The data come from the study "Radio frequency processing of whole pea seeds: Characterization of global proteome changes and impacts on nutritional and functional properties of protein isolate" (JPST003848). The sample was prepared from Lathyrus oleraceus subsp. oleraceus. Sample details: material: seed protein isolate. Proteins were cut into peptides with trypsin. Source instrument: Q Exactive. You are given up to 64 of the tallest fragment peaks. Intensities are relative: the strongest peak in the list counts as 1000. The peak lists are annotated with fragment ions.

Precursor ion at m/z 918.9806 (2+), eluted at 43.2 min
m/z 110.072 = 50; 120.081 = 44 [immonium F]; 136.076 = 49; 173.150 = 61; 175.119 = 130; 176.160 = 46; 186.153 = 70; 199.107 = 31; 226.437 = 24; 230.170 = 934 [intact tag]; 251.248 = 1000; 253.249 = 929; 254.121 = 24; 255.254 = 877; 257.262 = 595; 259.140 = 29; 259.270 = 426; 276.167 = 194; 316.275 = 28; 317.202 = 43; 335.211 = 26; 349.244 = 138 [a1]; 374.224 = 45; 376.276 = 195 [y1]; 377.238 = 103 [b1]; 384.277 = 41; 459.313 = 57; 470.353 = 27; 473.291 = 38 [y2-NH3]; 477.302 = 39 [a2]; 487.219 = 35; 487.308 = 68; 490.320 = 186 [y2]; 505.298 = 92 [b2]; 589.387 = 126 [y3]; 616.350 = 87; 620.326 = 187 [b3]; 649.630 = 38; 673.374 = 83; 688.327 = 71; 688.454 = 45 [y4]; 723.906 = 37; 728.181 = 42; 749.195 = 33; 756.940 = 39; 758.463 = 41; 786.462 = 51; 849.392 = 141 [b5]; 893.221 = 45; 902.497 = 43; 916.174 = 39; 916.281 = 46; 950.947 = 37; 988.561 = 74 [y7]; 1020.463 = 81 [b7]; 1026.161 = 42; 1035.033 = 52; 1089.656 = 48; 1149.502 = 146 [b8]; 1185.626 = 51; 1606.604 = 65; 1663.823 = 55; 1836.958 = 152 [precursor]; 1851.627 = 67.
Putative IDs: {"[+229.1629]-FQDNDGNEVVNK[+229.1629]": "very high"}
Modifications: a TMT 6/10/11-plex tag on the N-terminus and a TMT 6/10/11-plex tag on K12; Calculated monoisotopic mass: 1835.9419 Da; Explained intensity: 31%; Precursor neutral mass: 1835.947 Da